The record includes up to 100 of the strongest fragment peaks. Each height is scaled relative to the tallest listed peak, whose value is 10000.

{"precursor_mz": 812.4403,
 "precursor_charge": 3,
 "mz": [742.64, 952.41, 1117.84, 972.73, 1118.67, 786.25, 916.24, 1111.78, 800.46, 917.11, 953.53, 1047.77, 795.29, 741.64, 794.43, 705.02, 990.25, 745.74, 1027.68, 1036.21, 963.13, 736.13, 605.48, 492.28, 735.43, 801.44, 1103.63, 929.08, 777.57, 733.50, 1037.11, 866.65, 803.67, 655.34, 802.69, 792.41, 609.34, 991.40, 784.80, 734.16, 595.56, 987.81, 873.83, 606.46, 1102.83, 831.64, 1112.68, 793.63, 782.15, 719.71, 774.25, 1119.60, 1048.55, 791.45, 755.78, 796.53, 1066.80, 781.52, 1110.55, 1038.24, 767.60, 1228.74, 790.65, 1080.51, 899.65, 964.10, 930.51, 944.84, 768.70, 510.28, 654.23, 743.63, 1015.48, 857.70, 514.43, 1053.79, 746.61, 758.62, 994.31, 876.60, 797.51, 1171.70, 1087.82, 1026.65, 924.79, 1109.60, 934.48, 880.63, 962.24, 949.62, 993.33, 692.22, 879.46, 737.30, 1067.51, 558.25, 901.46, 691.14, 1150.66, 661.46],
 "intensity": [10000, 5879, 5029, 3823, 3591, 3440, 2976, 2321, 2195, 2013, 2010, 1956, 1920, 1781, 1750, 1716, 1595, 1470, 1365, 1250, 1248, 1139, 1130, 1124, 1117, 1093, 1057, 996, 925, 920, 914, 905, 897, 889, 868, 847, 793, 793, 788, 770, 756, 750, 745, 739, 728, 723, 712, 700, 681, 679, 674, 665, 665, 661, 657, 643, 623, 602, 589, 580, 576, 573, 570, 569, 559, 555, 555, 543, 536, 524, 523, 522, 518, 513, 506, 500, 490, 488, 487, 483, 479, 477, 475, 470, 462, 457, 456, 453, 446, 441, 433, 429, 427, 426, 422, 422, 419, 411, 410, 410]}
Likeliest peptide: SHTLMDPAVPSAGGSPLIVLPTFK - fairly high
Error: +2.5 ppm
Bonds covered: 8 of 23
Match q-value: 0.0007
Precursor neutral mass: 2434.299 Da
Residues the ladder does not order: S1-A8, P10-A12, G14-S15, P16-I18, P21-K24
Identified fragments: 492.28 [y4], 605.48 [y5], 705.02 [b15²⁺], 742.64 [y15²⁺], 792.41 [y16²⁺], 800.46 [y7-NH3], 801.44 [y7-NH3+i], 866.65 [b18²⁺], 916.24 [b19²⁺], 952.41 [b9], 953.53 [b9+i], 972.73 [b20²⁺], 990.25 [y20-H2O²⁺], 1027.68 [y9], 1171.70 [y11], 1228.74 [y12]

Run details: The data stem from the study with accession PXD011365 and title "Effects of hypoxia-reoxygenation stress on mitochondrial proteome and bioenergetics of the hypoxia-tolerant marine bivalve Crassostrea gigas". The sample material stems from Magallana gigas. The sample: material: gill mitochondria; extract: phosphoprotein-enriched mitochondrial proteins. Digestion of the proteins employed trypsin. Fragment masses are of low resolution, good to about 0.5 m/z.